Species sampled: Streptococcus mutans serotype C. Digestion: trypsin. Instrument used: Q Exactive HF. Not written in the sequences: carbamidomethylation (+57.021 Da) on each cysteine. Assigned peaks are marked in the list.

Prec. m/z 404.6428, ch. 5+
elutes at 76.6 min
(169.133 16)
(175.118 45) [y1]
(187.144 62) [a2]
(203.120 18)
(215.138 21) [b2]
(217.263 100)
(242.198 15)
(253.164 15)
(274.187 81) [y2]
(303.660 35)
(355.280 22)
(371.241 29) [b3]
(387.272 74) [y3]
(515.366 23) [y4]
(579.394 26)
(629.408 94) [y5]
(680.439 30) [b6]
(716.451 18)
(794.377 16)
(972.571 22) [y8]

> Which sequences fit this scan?
* TIRIPVHMVETINKLVR, probability 99%

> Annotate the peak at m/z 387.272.
mz=387.272; ion=y3; description=the last 3 residues (LVR), charge 1+